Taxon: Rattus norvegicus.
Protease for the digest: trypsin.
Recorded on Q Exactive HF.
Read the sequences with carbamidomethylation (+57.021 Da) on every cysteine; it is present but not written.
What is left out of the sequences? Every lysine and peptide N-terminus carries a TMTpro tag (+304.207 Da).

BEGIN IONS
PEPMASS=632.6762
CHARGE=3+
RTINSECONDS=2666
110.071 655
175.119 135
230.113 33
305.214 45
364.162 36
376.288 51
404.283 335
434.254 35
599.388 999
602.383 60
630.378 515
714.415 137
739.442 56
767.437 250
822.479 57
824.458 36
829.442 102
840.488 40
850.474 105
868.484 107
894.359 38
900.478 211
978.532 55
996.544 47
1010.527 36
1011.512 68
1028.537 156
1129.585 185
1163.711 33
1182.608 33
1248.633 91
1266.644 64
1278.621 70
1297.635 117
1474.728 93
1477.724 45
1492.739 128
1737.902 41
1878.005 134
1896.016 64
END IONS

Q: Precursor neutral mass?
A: Neutral mass: 1895.007 Da; formula: (m/z − 1.00728) × 3.

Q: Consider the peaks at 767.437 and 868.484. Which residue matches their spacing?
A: That is a gap of 101.047, so it matches threonine (T) (residue mass 101.048).

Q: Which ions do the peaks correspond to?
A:
175.119  y1 +R
599.388  y5
714.415  y6 +D
829.442  y7 +D
900.478  y8 +A
1028.537  y9 +Q
1129.585  y10 +T
1266.644  y11 +H
1492.739  y13 +PE
404.283  b1 +V
630.378  b3 +PE
767.437  b4 +H
868.484  b5 +T
996.544  b6 +Q
1182.608  b8 +AD
1297.635  b9 +D
1010.527  y9-H2O
1011.512  y9-NH3
1248.633  y11-H2O
1474.728  y13-H2O
850.474  b5-H2O
978.532  b6-H2O
1477.724  b11-H2O
376.288  a1
602.383  a3
739.442  a4
840.488  a5
1896.016  parent
230.113  int. TQ
364.162  int. PEH
110.071  imm. H
305.214  whole tag

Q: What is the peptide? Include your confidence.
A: VPEHTQADDPTLLR, 99%